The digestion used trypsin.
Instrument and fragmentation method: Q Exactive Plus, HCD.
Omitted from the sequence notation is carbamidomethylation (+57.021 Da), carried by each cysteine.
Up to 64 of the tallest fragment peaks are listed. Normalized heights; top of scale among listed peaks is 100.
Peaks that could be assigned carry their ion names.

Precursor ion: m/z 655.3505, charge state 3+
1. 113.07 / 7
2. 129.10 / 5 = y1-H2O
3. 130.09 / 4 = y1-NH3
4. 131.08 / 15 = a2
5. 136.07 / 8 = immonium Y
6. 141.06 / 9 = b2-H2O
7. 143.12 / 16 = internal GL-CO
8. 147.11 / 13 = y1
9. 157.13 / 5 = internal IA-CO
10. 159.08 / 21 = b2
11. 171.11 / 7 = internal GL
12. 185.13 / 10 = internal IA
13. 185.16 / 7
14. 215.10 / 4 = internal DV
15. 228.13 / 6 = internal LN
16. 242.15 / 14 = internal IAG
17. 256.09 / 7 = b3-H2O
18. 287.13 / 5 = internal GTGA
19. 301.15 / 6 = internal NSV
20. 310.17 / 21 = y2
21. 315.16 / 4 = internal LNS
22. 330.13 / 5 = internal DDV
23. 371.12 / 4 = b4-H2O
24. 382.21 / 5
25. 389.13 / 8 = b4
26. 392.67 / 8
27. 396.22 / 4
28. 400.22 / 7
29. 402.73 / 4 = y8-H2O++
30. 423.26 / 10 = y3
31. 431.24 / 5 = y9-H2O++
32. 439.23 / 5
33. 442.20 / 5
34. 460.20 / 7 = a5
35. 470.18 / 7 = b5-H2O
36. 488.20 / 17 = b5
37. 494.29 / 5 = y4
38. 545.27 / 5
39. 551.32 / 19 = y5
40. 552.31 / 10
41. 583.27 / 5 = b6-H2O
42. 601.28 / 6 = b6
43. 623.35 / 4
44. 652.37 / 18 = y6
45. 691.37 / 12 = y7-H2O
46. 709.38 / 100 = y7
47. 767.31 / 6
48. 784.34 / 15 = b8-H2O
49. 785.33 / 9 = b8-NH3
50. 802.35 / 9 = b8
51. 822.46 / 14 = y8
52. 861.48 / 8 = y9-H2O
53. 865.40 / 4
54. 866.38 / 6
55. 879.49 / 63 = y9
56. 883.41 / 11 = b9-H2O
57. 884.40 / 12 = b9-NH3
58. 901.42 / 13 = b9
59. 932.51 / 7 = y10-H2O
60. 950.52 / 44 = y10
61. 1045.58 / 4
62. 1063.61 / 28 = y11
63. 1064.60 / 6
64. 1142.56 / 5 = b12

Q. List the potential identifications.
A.
#1 GTDDVLNSVIAGLGTGALYK, 99%

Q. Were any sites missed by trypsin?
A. None present.